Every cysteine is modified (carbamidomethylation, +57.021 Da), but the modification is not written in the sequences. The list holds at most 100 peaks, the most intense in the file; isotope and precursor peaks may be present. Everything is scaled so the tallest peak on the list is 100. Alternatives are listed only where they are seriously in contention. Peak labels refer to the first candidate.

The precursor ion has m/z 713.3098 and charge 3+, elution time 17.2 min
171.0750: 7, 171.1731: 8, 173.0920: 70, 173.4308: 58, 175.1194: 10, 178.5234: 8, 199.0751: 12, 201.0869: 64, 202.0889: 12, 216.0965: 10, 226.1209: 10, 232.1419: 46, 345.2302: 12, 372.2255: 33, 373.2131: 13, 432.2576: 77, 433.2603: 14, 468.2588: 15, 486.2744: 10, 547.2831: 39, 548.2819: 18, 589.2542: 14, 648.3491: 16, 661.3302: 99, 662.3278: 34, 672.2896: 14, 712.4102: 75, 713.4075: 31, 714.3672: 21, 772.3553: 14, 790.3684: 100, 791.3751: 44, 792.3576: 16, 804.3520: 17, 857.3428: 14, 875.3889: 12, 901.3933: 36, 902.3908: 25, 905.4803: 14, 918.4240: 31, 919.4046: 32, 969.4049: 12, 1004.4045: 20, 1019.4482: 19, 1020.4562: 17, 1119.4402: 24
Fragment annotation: 175.1194 (y1); 232.1419 (y2); 345.2302 (y3); 432.2576 (y4); 547.2831 (y5); 661.3302 (y6); 790.3684 (y7); 918.4240 (y8); 804.3520 (y14++); 969.4049 (y17++); 201.0869 (b2); 875.3889 (b8); 1004.4045 (b9); 1119.4402 (b10); 772.3553 (y7-H2O); 901.3933 (y8-NH3); 173.0920 (a2); 216.0965 (int TN); 202.0889 (b2 iso1); 433.2603 (y4 iso1); 548.2819 (y5 iso1); 662.3278 (y6 iso1); 791.3751 (y7 iso1); 902.3908 (y8-NH3 iso1)
Interpretation: AETNDKSEEDTQENDSIGR
Certainty: 99%
Next best: n/a
Mods: none | Elemental formula: C82H132N26O41 | Precursor error: +1.5 ppm | Matched intensity: 65% | Bonds covered: 13 of 18 | Protein: Phosphoenolpyruvate-dependent sugar phosphotransferase system, EIIA 2 (fruA, D5RB98) | Protein's organism: Fusobacterium nucleatum | Precursor neutral mass: 2136.908 Da | Residues the ladder does not order: A1-E2, T3-D5, K6-E8

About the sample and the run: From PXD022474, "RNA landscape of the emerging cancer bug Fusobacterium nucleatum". The specimen is from Fusobacterium nucleatum subsp. nucleatum ATCC 23726. Conditions of this sample: strain: ATCC 23726. Proteins were cut into peptides with trypsin. The mass spectrometer used was Orbitrap Fusion, with HCD as the fragmentation method.